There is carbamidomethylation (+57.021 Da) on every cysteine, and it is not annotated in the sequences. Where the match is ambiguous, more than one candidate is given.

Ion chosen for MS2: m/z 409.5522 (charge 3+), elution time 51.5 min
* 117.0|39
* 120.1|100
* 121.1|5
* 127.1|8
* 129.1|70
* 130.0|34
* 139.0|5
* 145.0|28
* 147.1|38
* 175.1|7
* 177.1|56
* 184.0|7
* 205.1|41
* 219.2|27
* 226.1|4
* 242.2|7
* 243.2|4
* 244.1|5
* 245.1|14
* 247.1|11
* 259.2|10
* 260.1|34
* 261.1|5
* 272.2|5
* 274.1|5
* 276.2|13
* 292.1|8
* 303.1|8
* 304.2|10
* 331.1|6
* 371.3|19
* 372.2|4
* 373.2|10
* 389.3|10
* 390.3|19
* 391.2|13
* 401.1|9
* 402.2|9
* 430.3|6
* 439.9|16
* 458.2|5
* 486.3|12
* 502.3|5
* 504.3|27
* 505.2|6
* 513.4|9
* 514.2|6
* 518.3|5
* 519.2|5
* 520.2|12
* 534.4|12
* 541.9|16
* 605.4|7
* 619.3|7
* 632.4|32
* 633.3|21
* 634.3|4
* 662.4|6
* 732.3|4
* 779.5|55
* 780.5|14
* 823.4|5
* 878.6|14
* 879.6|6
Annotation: 120.1 (imm. F), 129.1 (y1-H2O), 779.5 (y6), 117.0 (a2), 147.1 (y1), 260.1 (y2), 632.4 (y5), 145.0 (b2), 504.3 (y4), 390.3 (y6²⁺), 371.3 (y3-H2O), 439.9 (y7²⁺), 541.9 (y9²⁺), 878.6 (y7), 780.5 (y6+i), 486.3 (y4-H2O), 389.3 (y3), 513.4 (y8²⁺), 127.1 (b2-H2O), 184.0 (b3-H2O), 242.2 (y2-H2O), 331.1 (b4-H2O), 879.6 (y7+i), 505.2 (y4+i)
Hits:
1) GSGFVFKDEIK | 0.99
Theoretical neutral mass: 1225.6343 Da | Precursor error: +0.4 ppm | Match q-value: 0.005 | Protein: Elongation factor G (fusA, A0A147J999) | Position in protein: 519-529 | Measured neutral mass: 1225.635 Da

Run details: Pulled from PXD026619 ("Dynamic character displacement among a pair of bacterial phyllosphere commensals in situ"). The study's record names Rhizobium sp. Leaf68 and Sphingomonas sp. Leaf257. Protease for the digest: trypsin. These are HCD spectra acquired on Orbitrap Fusion. Fragment masses are of low resolution, good to about 0.5 m/z.